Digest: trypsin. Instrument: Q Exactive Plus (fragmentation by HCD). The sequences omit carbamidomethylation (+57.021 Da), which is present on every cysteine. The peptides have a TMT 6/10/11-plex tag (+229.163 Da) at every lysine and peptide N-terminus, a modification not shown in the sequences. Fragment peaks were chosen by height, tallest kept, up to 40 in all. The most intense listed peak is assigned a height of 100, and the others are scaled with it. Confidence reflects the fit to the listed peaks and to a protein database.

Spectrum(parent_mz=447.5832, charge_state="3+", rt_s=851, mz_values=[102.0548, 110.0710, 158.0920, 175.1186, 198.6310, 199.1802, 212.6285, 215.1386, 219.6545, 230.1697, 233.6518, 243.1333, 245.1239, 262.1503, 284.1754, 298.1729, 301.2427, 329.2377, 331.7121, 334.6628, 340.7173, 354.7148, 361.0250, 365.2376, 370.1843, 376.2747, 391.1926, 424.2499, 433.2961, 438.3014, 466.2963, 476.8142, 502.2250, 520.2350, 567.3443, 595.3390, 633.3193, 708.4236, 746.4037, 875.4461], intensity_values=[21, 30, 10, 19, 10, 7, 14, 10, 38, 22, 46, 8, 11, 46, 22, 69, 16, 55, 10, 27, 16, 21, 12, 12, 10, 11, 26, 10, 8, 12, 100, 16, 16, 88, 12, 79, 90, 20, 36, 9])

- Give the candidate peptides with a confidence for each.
  VHELIEESR (99%)

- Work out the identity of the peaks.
  102.0548 imm E | 110.0710 imm H | 158.0920 y1-NH3 | 175.1186 y1 | 215.1386 EL-CO internal | 230.1697 cleaved tag | 233.6518 b2++ | 243.1333 EL internal | 245.1239 y2-NH3 | 262.1503 y2 | 298.1729 b3++ | 301.2427 a1 | 329.2377 b1 | 354.7148 b4++ | 391.1926 y3 | 438.3014 a2 | 466.2963 b2 | 502.2250 y4-H2O | 520.2350 y4 | 567.3443 a3 | 595.3390 b3 | 633.3193 y5 | 708.4236 b4 | 746.4037 y6 | 875.4461 y7

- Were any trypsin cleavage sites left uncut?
  No site was missed.

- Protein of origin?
  SNAP receptor-like protein (CTHT_0015850, G0S236, Chaetomium thermophilum), residues 70 to 78.